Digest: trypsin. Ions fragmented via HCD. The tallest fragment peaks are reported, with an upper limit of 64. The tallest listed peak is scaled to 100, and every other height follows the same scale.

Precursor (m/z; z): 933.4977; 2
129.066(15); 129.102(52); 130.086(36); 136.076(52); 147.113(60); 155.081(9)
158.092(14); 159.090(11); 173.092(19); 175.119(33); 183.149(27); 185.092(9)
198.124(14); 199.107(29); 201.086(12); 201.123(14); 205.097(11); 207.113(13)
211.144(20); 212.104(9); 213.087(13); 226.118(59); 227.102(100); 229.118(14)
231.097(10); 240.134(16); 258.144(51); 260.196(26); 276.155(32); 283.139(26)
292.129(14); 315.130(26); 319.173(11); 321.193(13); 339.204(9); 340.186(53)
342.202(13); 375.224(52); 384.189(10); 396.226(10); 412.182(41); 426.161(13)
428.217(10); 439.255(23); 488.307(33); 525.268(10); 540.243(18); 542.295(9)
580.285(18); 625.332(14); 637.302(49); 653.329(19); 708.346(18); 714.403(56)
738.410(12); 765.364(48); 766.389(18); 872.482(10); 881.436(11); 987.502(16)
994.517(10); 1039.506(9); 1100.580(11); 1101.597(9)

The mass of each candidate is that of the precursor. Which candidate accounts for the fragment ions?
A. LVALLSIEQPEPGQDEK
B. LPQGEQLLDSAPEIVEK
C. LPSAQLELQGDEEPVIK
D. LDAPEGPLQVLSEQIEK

Select B (LPQGEQLLDSAPEIVEK). A count of matched b and y ions gives 2 for A, 14 for B, 4 for C and 3 for D.

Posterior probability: 99%
Fragment matches: y(1)-H2O 129.102, y(1)-NH3 130.086, y(1) 147.113, a(2) 183.149, b(2) 211.144, y(2)-H2O 258.144, y(2) 276.155, int(PQG) 283.139, int(QGE) 315.130, b(3)-H2O 321.193, b(3) 339.204, int(PEI) 340.186, int(LLD) 342.202, y(3) 375.224, b(4) 396.226, int(PQGE) 412.182, int(GEQL) 428.217, int(PEIV) 439.255, y(4) 488.307, b(5) 525.268, int(PQGEQ) 540.243, a(6) 625.332, b(6) 653.329, y(6) 714.403, y(8) 872.482, y(9) 987.502, b(9) 994.517, y(10) 1100.580